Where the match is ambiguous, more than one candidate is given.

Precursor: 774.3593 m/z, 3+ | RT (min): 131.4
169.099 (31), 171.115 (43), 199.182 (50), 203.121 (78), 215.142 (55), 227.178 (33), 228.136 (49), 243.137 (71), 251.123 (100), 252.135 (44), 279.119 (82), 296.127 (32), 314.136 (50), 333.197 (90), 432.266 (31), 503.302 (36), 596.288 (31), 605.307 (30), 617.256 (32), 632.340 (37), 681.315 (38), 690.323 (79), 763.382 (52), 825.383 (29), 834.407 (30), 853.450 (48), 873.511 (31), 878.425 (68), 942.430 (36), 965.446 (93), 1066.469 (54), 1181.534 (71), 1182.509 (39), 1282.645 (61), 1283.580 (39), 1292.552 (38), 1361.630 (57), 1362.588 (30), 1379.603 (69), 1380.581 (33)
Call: FMVQSMFAPTDTSDMEAVWK (near certain)
PTMs: none
Calculated monoisotopic mass: 2320.0214 Da
Error: +14.9 ppm
Intensity explained: 61%
Cleavages seen: 11 of 19
Species: Homo sapiens
Order taken from the database: F1-M2, V3-A8, P9-T10, W19-K20
Labelled peaks: 251.123 a2, 965.446 y8, 333.197 y2, 279.119 b2, 690.323 y12^2+, 1181.534 y10, 1379.603 y12, 878.425 y7, 1361.630 y12-H2O, 1066.469 y9, 763.382 y6, 314.136 int. PTD, 228.136 int. VQ, 171.115 int. AV, 681.315 y12-H2O^2+, 632.340 y5, 942.430 b8, 503.302 y4, 296.127 int. PTD-H2O, 432.266 y3, 169.099 int. AP, 1362.588 y12-NH3

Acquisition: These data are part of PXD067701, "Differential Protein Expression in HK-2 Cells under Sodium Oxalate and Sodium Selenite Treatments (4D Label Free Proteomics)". Sample origin: Homo sapiens. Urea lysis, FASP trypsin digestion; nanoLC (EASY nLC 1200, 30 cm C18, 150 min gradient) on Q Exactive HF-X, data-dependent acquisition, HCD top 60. Sample conditions: strain: HK-2; material: cells. The digestion used trypsin. Fragmentation = HCD.